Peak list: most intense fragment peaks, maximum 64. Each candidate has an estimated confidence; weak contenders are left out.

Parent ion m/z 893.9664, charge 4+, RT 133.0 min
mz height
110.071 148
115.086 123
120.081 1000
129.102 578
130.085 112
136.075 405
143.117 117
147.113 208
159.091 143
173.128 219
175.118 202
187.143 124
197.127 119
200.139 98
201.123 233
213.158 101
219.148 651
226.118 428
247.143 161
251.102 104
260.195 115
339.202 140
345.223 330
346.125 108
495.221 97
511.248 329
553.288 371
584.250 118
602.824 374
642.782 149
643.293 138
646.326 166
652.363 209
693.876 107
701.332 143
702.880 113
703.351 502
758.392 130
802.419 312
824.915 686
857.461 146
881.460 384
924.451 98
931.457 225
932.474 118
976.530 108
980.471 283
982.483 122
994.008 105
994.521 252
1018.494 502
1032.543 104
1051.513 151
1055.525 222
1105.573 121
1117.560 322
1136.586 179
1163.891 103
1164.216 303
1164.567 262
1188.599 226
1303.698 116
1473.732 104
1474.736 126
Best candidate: GH[+57.0215]STRPLAVEVVTEDLPQLGDLAVSEVGWDGLR - 0.40 / [+57.0215]-GHSTRPLAVEVVTEDLPQLGDLAVSEVGWDGLR - 0.20
Fragment assignments for the leading candidate:
110.071,Imm-H
159.091,Imm-W
173.128,VT-CO internal
175.118,y1
201.123,VT internal
226.118,PQ internal
339.202,LPQ internal
345.223,y3
346.125,TED internal
511.248,PQLGD internal
553.288,b10²⁺
602.824,b11²⁺
646.326,y5
652.363,b12²⁺
693.876,b13-H2O²⁺
702.880,b13²⁺
703.351,y6
758.392,b14-H2O²⁺
802.419,y7
824.915,b15²⁺
881.460,b16²⁺
931.457,y8
976.530,b9
994.008,b18²⁺
1018.494,y9
1105.573,b10
1117.560,y10
1136.586,b21²⁺
1188.599,y11
1303.698,b12
1473.732,y14
1474.736,y14 M+1

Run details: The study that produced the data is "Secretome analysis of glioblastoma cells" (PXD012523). This sample is of Homo sapiens origin. Sample details: strain: LN308 glioblastoma cell line; material: conditioned medium (secretome); medium: serum-free DMEM; extract: ethanol-precipitated proteins, tryptic digest. enzyme=trypsin. Instrument: Q Exactive (fragmentation by HCD).